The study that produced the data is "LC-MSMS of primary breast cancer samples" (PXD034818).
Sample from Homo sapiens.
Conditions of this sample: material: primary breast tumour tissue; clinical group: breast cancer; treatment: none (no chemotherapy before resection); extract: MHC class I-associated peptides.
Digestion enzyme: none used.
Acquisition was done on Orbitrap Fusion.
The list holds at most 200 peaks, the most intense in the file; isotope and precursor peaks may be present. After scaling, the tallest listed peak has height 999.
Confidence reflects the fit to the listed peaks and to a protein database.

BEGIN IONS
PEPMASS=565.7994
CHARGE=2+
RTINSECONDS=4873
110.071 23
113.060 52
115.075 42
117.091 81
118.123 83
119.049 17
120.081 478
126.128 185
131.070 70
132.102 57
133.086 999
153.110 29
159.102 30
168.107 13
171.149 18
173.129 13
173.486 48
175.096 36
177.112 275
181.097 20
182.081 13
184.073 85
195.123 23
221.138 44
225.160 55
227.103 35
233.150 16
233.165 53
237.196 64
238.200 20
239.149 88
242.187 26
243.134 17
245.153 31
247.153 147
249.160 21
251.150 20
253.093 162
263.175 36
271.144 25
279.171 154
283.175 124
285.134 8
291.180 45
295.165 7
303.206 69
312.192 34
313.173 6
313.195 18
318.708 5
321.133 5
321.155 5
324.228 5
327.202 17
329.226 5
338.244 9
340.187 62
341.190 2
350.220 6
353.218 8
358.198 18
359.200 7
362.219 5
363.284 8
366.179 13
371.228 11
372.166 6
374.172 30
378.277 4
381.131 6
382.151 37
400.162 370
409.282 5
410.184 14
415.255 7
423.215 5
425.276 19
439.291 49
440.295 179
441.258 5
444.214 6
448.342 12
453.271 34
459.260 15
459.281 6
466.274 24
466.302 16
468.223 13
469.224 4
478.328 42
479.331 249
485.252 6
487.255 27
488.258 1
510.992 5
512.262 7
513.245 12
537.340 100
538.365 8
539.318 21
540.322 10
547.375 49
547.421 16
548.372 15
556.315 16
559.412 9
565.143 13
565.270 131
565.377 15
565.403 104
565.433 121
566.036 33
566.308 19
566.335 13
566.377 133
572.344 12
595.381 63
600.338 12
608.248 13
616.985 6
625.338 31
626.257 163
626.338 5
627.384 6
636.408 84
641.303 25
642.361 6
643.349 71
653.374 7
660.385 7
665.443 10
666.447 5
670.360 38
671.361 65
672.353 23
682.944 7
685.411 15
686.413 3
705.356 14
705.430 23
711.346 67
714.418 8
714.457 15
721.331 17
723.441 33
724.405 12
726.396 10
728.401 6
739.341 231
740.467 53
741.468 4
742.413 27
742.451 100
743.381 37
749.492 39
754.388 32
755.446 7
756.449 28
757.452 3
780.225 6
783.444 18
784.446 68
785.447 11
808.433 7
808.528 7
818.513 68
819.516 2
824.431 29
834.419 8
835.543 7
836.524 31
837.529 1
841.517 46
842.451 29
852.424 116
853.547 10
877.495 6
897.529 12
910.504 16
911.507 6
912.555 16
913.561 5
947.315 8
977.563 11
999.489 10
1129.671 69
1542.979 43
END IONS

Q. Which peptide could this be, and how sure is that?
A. DHFPEILFI (99%)

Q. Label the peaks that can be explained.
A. 110.071 -> H immonium, 120.081 -> F immonium, 132.102 -> y1, 253.093 -> b2, 279.171 -> y2, 340.187 -> PEI internal, 341.190 -> PEI internal 13C, 372.166 -> a3, 374.172 -> FPE internal, 382.151 -> b3-H2O, 400.162 -> b3, 453.271 -> PEIL internal, 487.255 -> FPEI internal, 488.258 -> FPEI internal 13C, 600.338 -> PEILF internal, 608.248 -> b5-H2O, 626.257 -> b5, 711.346 -> a6, 721.331 -> b6-H2O, 739.341 -> b6, 824.431 -> a7, 834.419 -> b7-H2O, 852.424 -> b7, 999.489 -> b8

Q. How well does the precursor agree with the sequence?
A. The calculated m/z equals 565.7977; accordingly, the error equals +3.0 ppm.

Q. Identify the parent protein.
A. Zinc finger SWIM domain-containing protein 1 (ZSWIM1, Q9BR11), residues 73 to 81.

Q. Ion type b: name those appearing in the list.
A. b2, b3, b5, b6, b7 and b8.

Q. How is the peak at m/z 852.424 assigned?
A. You are looking at b7 at m/z 852.424, which corresponds to the first 7 residues (DHFPEIL), charge 1+.